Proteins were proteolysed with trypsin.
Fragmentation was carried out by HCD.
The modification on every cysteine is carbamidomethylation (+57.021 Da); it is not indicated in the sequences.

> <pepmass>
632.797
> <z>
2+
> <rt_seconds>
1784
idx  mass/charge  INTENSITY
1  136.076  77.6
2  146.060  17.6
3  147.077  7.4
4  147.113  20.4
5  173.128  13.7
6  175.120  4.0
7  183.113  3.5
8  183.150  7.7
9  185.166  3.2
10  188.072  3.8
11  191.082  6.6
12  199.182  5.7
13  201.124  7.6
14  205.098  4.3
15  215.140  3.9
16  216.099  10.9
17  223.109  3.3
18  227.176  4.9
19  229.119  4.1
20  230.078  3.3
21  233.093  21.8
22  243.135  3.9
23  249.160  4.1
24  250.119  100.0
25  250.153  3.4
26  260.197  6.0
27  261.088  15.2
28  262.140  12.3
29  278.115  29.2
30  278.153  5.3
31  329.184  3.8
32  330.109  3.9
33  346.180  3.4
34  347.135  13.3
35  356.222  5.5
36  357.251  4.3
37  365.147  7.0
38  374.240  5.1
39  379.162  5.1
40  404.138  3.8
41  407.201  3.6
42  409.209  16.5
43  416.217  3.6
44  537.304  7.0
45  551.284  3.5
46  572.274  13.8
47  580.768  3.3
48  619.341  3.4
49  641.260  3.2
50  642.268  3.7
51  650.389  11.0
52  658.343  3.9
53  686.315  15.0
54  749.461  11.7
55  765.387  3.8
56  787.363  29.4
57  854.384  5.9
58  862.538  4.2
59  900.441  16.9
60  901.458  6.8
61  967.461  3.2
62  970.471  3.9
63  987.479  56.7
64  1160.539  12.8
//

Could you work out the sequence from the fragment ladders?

With m/z 632.797 and charge 2+, the precursor has a neutral mass of 1263.579 Da.

y ions, from the C-terminus, starting at water plus a proton (19.018):
y1 147.113: +128.095 = K
y2 262.140: +115.027 = D
y3 409.209: +147.069 = F
y4 572.274: +163.065 = Y
y5 686.315: +114.041 = N
y6 787.363: +101.048 = T
y7 900.441: +113.078 = L/I
y8 987.479: +87.038 = S
Delta (MH+ - last y): 277.11 = perhaps N + Y (order unknown)

b ladder as read from the N-terminus, with a proton (1.007) as the base:
b2 278.115: +277.108 = perhaps N + Y (order unknown)
b3 365.147: +87.032 = S

These steps get as far as [277.108]SLTNYFDK, leaving the gaps open. Any L could be I.

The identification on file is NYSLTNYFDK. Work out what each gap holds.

NY weighs 277.106, for the gap of 277.108.
Calculated mass 1263.577 Da; observed 1263.579 Da.

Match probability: 99%
Peak labels: 136.076 (imm Y) | 147.113 (y1) | 173.128 (SL-CO internal) | 183.113 (SL-H2O internal) | 201.124 (SL internal) | 215.140 (LT internal) | 216.099 (TN internal) | 250.119 (a2) | 261.088 (b2-NH3) | 262.140 (y2) | 278.115 (b2) | 329.184 (LTN internal) | 347.135 (b3-H2O) | 365.147 (b3) | 379.162 (TNY internal) | 409.209 (y3) | 416.217 (SLTN internal) | 572.274 (y4) | 686.315 (y5) | 787.363 (y6) | 900.441 (y7) | 987.479 (y8)